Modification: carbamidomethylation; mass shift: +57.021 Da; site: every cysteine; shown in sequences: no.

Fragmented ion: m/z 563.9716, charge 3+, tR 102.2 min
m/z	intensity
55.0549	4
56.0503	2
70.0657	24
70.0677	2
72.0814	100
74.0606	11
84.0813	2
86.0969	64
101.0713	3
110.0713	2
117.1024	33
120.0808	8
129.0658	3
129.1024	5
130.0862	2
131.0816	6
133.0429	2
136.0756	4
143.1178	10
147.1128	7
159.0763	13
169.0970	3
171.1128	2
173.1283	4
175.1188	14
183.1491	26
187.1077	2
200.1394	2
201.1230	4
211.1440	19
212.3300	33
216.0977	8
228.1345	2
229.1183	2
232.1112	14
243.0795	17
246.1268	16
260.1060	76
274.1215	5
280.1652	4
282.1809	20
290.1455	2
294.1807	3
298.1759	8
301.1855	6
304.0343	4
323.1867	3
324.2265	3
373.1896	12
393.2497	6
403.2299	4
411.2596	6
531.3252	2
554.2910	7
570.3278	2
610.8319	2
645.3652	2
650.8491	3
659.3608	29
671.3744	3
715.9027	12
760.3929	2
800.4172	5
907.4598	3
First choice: VCLPISIFDNKLDR (very strong)
Error: +0.6 ppm
Bond coverage: 11 of 13
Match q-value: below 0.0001
Source protein: Phosphotransferase (CNAG_03769, J9VNK3)
Location: 268-281
Measured neutral mass: 1688.893 Da
Explained peaks:
175.12: y(1)
290.15: y(2)
403.23: y(3)
531.33: y(4)
645.37: y(5)
323.19: y(5)++
760.39: y(6)
907.46: y(7)
554.29: y(9)++
610.83: y(10)++
659.36: y(11)++
715.90: y(12)++
260.11: b(2)
373.19: b(3)
650.85: y(11)-NH3++
232.11: a(2)
173.13: int. IS-CO
183.15: int. LP-CO
201.12: int. IS
211.14: int. LP
229.12: int. LD
246.13: int. CL-CO
274.12: int. CL
280.17: int. PIS-H2O
298.18: int. PIS
324.23: int. LPI
411.26: int. LPIS
70.07: imm(P)
72.08: imm(V)
84.08: imm(K-NH3)
86.10: imm(L/I)
120.08: imm(F)
133.04: imm(C(cam))

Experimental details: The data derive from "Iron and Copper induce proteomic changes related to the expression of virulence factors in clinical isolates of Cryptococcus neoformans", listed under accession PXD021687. Organism: Cryptococcus neoformans VNI. Conditions of this sample: strain: clinical isolate 2807 (VNI); material: cytoplasmic protein extract of yeast cells; medium: minimal medium. The protease here was trypsin. The experiment used Q Exactive HF as its mass spectrometer.